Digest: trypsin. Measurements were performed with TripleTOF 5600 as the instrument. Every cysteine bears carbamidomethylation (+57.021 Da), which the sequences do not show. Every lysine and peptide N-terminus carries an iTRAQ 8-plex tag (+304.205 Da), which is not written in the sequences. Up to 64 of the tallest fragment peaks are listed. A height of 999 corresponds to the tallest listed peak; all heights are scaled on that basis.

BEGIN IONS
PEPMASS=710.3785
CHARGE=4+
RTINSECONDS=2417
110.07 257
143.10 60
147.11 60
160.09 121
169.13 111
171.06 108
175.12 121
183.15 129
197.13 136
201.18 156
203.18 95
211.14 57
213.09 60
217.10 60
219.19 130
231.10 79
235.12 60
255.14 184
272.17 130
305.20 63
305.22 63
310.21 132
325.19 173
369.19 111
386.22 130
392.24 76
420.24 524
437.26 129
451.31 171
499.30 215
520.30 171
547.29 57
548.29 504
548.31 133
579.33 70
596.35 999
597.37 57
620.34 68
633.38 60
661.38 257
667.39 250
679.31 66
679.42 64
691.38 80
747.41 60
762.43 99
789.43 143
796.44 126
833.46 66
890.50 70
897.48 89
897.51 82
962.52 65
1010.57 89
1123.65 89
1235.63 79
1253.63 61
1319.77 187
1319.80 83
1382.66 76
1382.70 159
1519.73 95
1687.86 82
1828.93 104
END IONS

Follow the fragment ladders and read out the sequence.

The precursor is at m/z 710.3785, its charge is 4+, and its neutral mass is 2837.485 Da.

Series: y; read from: C-terminus; start: water plus a proton (19.018):
y1 175.12: +156.10 = R
y2 272.17: +97.05 = P
y3 386.22: +114.05 = N
y4 499.30: +113.08 = L/I
y5 596.35: +97.05 = P
y6 667.39: +71.04 = A
y7 796.44: +129.05 = E
y8 897.48: +101.04 = T
y9 1010.57: +113.09 = L/I
y10 1123.65: +113.08 = L/I
y12 1319.77: +196.12 = possibly P + V
The whole peptide (MH+) lies 1518.72 above the last y ion, matching an unresolved gap

b series, read from the N-terminus, starting from a proton (1.007):
b1 420.24: +419.23 = D with the terminal +304.21
b2 548.29: +128.05 = Q
b3 661.38: +113.09 = L/I
b4 789.43: +128.05 = Q
b ion 1253.63: +464.20 = an unresolved gap
b ion 1382.66: +129.03 = E
b ion 1519.73: +137.07 = H
b ion 1828.93: +309.20 = an unresolved gap

Result: DQLQ[464.20]EH[196.12]LLTEAPLNPR, incomplete where a mass is shown. L = Leu or Ile.

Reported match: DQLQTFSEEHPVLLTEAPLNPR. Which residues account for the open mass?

TFSE weighs 464.191, for the gap of 464.20.
PV weighs 196.121, for the gap of 196.12.
The whole peptide comes to 2837.487 Da, against 2837.485 measured.

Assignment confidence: 99%
Marked peaks: 110.07 -> immonium H, 169.13 -> int PV-CO, 175.12 -> y1+, 183.15 -> int PL-CO, 197.13 -> int PV, 211.14 -> int PL, 213.09 -> int TE-H2O, 231.10 -> int TE, 235.12 -> int HP, 255.14 -> y2-NH3+, 272.17 -> y2+, 310.21 -> int PVL, 325.19 -> int PLN, 369.19 -> y3-NH3+, 386.22 -> y3+, 392.24 -> a1+, 420.24 -> b1+, 499.30 -> y4+, 520.30 -> a2+, 548.29 -> b2+, 579.33 -> y5-NH3+, 596.35 -> y5+, 633.38 -> a3+, 661.38 -> b3+, 667.39 -> y6+, 789.43 -> b4+, 796.44 -> y7+, 890.50 -> b5+, 897.48 -> y8+, 962.52 -> b14-H2O++, 1010.57 -> y9+, 1123.65 -> y10+, 1235.63 -> b8-H2O+, 1253.63 -> b8+, 1319.77 -> y12+, 1382.66 -> b9+, 1519.73 -> b10+, 1828.93 -> b13+